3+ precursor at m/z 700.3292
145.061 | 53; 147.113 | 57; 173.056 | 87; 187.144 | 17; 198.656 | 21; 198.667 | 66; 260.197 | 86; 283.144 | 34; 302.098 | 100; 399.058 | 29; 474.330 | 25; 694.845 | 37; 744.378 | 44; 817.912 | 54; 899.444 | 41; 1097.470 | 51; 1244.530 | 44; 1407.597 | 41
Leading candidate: DGEYFVEH[Carbamidomethyl]DGGNTFTILK
Posterior probability: 40%
Alternatives: DGEYFVEHD[Carbamidomethyl]GGNTFTILK (prob. 20%); DGEYFVE[Carbamidomethyl]HDGGNTFTILK (prob. 10%); something else (prob. 30%)
Neutral mass: 2097.966 Da
Ion assignments under the best match:
145.061	a2
147.113	y1
173.056	b2
187.144	y3^2
260.197	y2
302.098	b3
474.330	y4
694.845	y12^2
744.378	y13^2
817.912	y14^2
899.444	y15^2

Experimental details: Sample origin: Rattus norvegicus. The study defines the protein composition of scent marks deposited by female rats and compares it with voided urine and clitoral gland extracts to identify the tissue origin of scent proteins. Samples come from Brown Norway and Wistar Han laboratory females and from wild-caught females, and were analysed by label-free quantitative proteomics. Conditions of this sample: method: nanoLC-MS/MS, data-dependent acquisition, label-free. The proteins had been digested by trypsin.